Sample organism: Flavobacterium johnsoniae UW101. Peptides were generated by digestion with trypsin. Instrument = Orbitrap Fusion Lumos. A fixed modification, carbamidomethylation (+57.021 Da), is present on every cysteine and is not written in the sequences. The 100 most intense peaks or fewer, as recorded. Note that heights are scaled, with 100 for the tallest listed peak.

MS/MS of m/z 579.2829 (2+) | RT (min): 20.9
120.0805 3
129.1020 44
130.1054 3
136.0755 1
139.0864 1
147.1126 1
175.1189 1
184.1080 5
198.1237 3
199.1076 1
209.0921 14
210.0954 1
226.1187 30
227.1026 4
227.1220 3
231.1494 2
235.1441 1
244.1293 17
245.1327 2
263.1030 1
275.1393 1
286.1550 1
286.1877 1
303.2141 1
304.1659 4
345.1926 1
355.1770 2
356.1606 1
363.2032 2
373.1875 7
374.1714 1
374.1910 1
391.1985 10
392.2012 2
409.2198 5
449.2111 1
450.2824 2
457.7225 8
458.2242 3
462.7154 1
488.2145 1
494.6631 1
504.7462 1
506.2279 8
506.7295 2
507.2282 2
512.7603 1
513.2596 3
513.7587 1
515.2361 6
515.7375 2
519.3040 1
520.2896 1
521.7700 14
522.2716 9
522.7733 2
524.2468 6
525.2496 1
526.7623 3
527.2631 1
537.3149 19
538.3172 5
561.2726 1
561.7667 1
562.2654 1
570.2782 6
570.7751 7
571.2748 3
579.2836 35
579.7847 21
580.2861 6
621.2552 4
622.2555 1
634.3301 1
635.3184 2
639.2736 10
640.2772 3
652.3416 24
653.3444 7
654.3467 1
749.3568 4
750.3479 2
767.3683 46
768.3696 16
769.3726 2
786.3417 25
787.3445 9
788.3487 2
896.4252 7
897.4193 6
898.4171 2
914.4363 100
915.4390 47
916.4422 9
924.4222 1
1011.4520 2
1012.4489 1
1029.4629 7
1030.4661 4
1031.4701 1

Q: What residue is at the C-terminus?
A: K, lysine.

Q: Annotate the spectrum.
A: 147.1126: y1; 303.2141: y2; 450.2824: y3; 537.3149: y4; 652.3416: y5; 767.3683: y6; 914.4363: y7; 457.7225: y7++; 521.7700: y8++; 244.1293: b2; 391.1985: b3; 506.2279: b4; 621.2552: b5; 1011.4520: b8; 129.1020: y1-H2O; 286.1877: y2-NH3; 519.3040: y4-H2O; 520.2896: y4-NH3; 634.3301: y5-H2O; 635.3184: y5-NH3; 749.3568: y6-H2O; 750.3479: y6-NH3; 896.4252: y7-H2O; 449.2111: y7-NH3++; 512.7603: y8-H2O++; 513.2596: y8-NH3++; 226.1187: b2-H2O; 227.1026: b2-NH3; 373.1875: b3-H2O; 374.1714: b3-NH3; 488.2145: b4-H2O; 363.2032: a3; 570.2782: p-H2O++; 570.7751: p-NH3++; 579.2836: p++; 263.1030: FD internal; 120.0805: immonium F; 130.1054: y1-H2O iso1; 227.1220: b2-H2O iso1; 245.1327: b2 iso1; 374.1910: b3-H2O iso1; 392.2012: b3 iso1; 458.2242: y7++ iso1; 507.2282: b4 iso1; 513.7587: y8-NH3++ iso1; 522.2716: y8++ iso1; 522.7733: y8++ iso2; 538.3172: y4 iso1; 571.2748: p-NH3++ iso1; 579.7847: p++ iso1; 580.2861: p++ iso2; 622.2555: b5 iso1; 653.3444: y5 iso1; 654.3467: y5 iso2; 768.3696: y6 iso1; 769.3726: y6 iso2; 915.4390: y7 iso1; 916.4422: y7 iso2; 1012.4489: b8 iso1

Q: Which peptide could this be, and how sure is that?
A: DKFDDSFRK
Certainty: very strong, 99%
Not ruled out: n/a

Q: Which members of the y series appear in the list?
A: y1, y2, y3, y4, y5, y6, y7 and y8.